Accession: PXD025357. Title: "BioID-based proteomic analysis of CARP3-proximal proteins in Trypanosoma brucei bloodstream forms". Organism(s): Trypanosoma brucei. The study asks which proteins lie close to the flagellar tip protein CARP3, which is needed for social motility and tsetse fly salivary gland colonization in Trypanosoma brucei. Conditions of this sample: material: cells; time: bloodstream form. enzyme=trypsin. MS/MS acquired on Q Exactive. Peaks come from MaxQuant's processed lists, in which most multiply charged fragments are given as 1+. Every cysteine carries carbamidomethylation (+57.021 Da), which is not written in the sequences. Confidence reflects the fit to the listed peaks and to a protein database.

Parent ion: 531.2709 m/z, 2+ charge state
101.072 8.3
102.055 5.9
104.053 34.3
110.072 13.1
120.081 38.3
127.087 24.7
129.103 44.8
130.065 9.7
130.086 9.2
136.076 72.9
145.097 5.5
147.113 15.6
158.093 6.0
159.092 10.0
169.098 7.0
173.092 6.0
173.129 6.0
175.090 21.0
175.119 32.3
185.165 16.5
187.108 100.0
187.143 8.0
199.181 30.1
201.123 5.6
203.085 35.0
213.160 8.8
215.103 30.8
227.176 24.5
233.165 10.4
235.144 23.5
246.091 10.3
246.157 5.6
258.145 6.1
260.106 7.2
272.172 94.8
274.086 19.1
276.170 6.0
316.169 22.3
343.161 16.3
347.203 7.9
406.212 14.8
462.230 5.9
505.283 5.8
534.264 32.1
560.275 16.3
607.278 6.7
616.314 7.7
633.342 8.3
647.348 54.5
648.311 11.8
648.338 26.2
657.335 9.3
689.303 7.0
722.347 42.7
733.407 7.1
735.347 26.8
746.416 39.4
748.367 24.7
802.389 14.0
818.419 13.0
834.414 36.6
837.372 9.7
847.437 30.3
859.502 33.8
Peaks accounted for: y1 +K 147.113; y3 +MQ 406.212; y4 +V 505.283; y5 +Q 633.342; y6 +D 748.367; y7 +V 847.437; b2 +DV 215.103; y1-18 129.103; y1-17 130.086; y2-17 258.145; y5-17 616.314; a2 187.108; internal VDQ 343.161; imm Q 101.072; imm M 104.053
Interpretation: DVVDQVMQK, 99%
Modifications: none
Formula: C44H76N12O16S
Monoisotopic mass: 1060.5223 Da
Precursor error: +4.7 ppm
Share of listed intensity explained: 27%
Bond coverage: 6 of 8
Taxon: Trypanosoma brucei
Measured neutral mass: 1060.527 Da